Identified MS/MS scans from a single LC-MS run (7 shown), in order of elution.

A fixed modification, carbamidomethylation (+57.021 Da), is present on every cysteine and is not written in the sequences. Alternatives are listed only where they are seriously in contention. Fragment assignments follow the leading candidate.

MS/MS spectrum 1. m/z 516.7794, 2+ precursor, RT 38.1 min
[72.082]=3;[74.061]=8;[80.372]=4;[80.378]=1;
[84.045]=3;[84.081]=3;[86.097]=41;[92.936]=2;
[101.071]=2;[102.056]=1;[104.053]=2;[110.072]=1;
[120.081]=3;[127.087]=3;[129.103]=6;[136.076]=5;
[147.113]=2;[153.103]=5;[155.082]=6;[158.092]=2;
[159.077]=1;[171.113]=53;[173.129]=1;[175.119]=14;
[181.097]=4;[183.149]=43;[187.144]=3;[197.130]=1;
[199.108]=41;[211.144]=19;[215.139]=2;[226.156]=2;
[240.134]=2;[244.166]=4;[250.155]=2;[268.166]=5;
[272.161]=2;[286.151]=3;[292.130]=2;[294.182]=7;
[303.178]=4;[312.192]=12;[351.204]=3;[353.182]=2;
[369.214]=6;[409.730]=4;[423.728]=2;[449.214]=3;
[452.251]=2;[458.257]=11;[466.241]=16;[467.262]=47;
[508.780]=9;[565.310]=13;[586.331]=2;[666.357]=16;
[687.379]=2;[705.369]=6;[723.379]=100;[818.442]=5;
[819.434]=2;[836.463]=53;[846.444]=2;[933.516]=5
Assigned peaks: y1 +R (175.12); y6 (586.33); y7 +T (687.38); b2 +IT (215.14); y1-NH3 (158.09); b2-H2O (197.13); a2 (187.14); imm. V (72.08); imm. T (74.06); imm. L/I (86.10); imm. M (104.05)
Peptide candidates:
- ITMTGPVASR: 0.90
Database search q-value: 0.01
Organism: Ectocarpus siliculosus

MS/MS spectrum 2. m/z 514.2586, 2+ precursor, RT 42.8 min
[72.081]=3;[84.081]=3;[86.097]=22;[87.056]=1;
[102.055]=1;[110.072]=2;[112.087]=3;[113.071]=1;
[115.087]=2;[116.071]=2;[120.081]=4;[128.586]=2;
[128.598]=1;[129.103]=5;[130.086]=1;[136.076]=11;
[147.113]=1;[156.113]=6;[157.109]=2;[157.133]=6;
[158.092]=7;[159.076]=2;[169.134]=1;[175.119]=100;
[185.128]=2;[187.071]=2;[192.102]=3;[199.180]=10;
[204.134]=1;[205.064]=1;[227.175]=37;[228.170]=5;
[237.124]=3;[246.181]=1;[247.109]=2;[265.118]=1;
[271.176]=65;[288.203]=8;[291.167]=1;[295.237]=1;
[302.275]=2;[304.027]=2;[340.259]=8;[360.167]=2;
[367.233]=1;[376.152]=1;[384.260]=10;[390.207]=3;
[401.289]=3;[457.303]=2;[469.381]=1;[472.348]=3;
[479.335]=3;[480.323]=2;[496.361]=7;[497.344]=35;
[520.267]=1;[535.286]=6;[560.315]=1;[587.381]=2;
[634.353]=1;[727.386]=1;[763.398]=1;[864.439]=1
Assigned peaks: y1 +K (147.11); y3 +GS (291.17); y5 +PF (535.29); y6 +V (634.35); y7 +E (763.40); y8 +T (864.44); b2 +YT (265.12); y1-H2O (129.10); y1-NH3 (130.09); b2-H2O (247.11); b3-H2O (376.15); a2 (237.12); imm. V (72.08); imm. K-NH3 (84.08); imm. E (102.06); imm. F (120.08); imm. Y (136.08)
Peptide candidates:
- YTEVPFGSK: 0.90
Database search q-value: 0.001
Organism: Ectocarpus siliculosus

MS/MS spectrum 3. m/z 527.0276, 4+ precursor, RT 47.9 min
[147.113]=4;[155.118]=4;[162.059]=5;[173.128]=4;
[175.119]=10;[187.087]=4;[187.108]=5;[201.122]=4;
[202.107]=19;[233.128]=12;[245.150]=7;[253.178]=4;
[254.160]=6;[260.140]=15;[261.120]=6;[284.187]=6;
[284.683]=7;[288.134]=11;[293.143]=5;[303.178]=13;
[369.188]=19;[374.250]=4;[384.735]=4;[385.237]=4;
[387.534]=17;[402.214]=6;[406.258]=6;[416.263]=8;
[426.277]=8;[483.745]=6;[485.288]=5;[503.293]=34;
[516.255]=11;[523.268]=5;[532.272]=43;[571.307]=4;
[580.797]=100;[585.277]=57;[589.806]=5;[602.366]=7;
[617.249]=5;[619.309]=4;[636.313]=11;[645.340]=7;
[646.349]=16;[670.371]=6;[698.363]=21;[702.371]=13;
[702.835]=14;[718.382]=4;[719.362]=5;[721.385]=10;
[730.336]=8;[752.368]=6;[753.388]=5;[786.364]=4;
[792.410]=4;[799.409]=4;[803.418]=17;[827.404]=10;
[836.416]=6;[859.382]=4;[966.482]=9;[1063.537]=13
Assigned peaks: y1 +R (175.12); y3 +AG (303.18); y4 +L (416.26); y5 +S (503.29); y6 +V (602.37); b5 (619.31); b6 +V (718.38); b10^2+ (580.80); b10^3+ (387.53); b12^2+ +ED (702.84); b13^2+ +V (752.37); y5-H2O (485.29); y15-H2O^2+ (799.41); b11-H2O^2+ (636.31); b15-H2O^2+ (836.42); p^3+ (702.37)
Peptide candidates:
- FKDVEVGEKQEDVVSLAGR: 0.99
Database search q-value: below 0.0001
Organism: Ectocarpus siliculosus

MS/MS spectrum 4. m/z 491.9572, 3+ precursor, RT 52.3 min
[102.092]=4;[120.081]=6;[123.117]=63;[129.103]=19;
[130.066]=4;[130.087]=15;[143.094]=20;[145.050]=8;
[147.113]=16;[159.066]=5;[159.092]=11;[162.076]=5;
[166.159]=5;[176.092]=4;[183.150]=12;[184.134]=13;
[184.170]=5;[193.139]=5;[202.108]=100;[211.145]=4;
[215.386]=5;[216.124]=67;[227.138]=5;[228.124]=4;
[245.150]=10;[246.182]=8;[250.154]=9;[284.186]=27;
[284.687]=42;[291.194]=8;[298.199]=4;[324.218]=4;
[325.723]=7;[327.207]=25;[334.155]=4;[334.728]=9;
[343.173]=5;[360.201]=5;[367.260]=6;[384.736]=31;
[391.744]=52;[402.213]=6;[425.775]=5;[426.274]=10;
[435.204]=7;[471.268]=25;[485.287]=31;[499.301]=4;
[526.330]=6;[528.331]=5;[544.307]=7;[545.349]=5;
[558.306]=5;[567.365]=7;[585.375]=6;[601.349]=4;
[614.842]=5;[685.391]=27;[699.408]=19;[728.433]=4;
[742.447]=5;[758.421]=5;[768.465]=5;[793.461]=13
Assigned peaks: y1 +K (147.11); y2 +V (246.18); y4 +WL (545.35); y6 +TF (793.46); b3 +REG (343.17); b4 +K (471.27); b9^2+ (558.31); b10^2+ +L (614.84); y1-H2O (129.10); y1-NH3 (130.09); imm. F (120.08); imm. W (159.09)
Peptide candidates:
- REGKPITFWLVK: 0.90
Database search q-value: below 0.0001
Organism: Ectocarpus siliculosus

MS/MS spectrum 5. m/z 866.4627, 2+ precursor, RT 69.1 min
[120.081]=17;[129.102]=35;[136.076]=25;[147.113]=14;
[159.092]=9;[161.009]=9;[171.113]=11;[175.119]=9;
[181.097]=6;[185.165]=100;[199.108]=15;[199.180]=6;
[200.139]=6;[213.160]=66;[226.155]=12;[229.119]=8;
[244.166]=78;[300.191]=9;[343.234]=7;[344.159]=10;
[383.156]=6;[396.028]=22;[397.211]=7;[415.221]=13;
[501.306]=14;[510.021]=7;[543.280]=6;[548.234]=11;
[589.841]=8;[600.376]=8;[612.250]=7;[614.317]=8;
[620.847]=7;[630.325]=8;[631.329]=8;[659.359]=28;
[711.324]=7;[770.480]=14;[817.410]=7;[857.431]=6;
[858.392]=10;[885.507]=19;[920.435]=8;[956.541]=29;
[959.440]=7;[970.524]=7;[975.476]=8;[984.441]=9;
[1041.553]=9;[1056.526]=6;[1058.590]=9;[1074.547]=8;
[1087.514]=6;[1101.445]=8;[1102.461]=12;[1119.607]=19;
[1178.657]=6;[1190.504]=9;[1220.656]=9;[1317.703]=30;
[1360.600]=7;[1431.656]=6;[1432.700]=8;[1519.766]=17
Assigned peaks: y1 +K (147.11); y2 +P (244.17); y3 +V (343.23); y5 +SA (501.31); y6 +V (600.38); y8 +GL (770.48); y9 +D (885.51); y10 +A (956.54); y11 +Y (1119.61); y12 +T (1220.66); y13 +P (1317.70); y13^2+ (659.36); y15 +SD (1519.77); b2 +LV (213.16); b3 +S (300.19); b4 +D (415.22); y1-H2O (129.10); y2-H2O (226.16); b4-H2O (397.21); a2 (185.17); int(GL) (171.11); int(PT-H2O) (181.10); int(PT) (199.11); int(PTYAD) (548.23); imm. Y (136.08)
Peptide candidates:
- LVSDPTYADGLVSAVPK: 0.99
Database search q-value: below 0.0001
Organism: Ectocarpus siliculosus

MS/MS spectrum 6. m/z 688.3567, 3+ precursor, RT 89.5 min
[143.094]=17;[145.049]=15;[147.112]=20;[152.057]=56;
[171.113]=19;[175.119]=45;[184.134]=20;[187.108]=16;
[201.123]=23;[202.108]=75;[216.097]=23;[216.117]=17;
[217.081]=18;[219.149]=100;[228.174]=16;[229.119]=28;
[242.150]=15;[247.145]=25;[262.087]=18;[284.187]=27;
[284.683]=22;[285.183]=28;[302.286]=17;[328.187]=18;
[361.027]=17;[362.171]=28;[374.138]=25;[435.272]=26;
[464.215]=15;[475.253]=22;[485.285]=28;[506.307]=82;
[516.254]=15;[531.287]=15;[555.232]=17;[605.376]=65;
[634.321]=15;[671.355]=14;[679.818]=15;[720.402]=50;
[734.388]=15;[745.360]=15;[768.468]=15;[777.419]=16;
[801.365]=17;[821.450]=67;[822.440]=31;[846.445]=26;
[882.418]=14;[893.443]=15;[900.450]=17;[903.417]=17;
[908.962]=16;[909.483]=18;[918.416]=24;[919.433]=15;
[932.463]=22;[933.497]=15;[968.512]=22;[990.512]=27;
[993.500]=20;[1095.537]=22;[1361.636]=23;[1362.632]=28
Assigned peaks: y1 +R (175.12); y3 +LF (435.27); y4 +A (506.31); y5 +V (605.38); y6 +D (720.40); y7 +T (821.45); y8 +F (968.51); y11 +DDY (1361.64); y12^2+ +K (745.36); y15^2+ +DLV (908.96); b2 +FV (247.15); b3 +D (362.17); b4 +L (475.25); b8 (932.46); b9 +Y (1095.54); y15-NH3^2+ (900.45); a2 (219.15); int(VDL) (328.19); y11 iso1 (1362.63)
Peptide candidates:
- FVDLVKDDYFTDVALFR: 0.99
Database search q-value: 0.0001
Organism: Ectocarpus siliculosus

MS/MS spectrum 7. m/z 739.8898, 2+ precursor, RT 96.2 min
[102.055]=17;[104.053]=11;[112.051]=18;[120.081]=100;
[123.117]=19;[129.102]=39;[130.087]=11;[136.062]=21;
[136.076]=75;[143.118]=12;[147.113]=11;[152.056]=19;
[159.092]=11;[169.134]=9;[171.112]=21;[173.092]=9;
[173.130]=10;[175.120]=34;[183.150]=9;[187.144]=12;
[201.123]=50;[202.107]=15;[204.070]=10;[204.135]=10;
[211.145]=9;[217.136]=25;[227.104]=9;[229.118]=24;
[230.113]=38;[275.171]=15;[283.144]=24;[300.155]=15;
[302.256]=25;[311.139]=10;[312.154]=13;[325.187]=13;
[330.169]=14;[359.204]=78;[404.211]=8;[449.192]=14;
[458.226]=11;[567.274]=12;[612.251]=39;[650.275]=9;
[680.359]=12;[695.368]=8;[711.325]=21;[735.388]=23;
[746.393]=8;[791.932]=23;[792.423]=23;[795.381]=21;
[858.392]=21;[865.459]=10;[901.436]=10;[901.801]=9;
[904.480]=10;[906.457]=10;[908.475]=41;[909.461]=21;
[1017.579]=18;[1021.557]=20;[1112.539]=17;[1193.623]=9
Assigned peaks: y1 +K (147.11); y2 +G (204.14); y3 +A (275.17); y4 +E (404.21); y5 +Y (567.27); y6 +L (680.36); y7 +D (795.38); y8 +L (908.48); y9 +I (1021.56); b2 +DL (229.12); b3 +T (330.17); b4 +Q (458.23); y1-H2O (129.10); y1-NH3 (130.09); b3-H2O (312.15); a2 (201.12); imm. E (102.06); imm. Y (136.08)
Peptide candidates:
- DLTQILDLYEAGK: 0.99
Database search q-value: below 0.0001
Organism: Ectocarpus siliculosus

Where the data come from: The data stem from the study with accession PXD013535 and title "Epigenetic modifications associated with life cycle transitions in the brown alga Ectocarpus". In terms of species, the sample is from Ectocarpus siliculosus. The study surveys histone post-translational modifications in the brown alga Ectocarpus by mass spectrometry of gel-purified histones. It combines this census with ChIP-seq and RNA-seq of sporophyte and gametophyte generations to relate histone marks to generation-biased gene expression. The deposited runs are identification runs. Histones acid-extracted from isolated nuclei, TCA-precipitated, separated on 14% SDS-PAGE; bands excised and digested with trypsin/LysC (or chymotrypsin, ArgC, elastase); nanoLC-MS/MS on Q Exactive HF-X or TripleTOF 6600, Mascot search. Proteins were cut into peptides with trypsin. Acquisition: HCD on Q Exactive HF-X.